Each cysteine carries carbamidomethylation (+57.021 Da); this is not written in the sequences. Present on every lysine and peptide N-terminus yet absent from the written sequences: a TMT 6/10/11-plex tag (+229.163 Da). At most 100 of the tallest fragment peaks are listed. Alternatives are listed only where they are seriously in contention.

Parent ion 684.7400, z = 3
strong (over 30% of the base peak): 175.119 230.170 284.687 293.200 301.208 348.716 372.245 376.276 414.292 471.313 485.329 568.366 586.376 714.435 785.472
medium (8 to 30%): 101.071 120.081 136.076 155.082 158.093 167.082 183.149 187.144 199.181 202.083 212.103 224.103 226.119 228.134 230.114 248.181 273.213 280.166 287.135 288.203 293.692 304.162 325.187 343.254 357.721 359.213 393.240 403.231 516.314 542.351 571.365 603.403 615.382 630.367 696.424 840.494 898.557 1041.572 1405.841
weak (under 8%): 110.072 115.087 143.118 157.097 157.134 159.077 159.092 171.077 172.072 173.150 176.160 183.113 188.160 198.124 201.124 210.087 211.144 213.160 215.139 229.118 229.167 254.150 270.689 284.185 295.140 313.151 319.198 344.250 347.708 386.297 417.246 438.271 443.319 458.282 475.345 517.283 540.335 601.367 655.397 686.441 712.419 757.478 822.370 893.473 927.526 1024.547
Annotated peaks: 175.12 -> y1 +R; 304.16 -> y2 +E; 403.23 -> y3 +V; 516.31 -> y4 +L; 615.38 -> y5 +V; 840.49 -> y7 +PQ; 927.53 -> y8 +S; 1041.57 -> y9 +N; 301.21 -> b1 +A; 414.29 -> b2 +L; 485.33 -> b3 +A; 586.38 -> b4 +T; 714.44 -> b5 +Q; 785.47 -> b6 +A; 898.56 -> b7 +L; 158.09 -> y1-NH3; 287.14 -> y2-NH3; 1024.55 -> y9-NH3; 568.37 -> b4-H2O; 696.42 -> b5-H2O; 273.21 -> a1; 386.30 -> a2; 686.44 -> a5; 757.48 -> a6; 295.14 -> int(SPQ-H2O); 313.15 -> int(SPQ); 325.19 -> int(PQV); 438.27 -> int(PQVL); 101.07 -> Imm-Q; 230.17 -> intact tag
Top candidate: ALATQALINSPQVLVER
Probability: 99%
Modifications: only the fixed ones
Precursor error: +1.9 ppm
Intensity explained: 45%
Backbone bonds with an ion: 15 of 16

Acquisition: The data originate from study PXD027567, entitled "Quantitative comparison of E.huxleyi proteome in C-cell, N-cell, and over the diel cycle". The sample was prepared from Emiliania huxleyi. Proteolysis: trypsin. Acquisition: HCD on Q Exactive HF.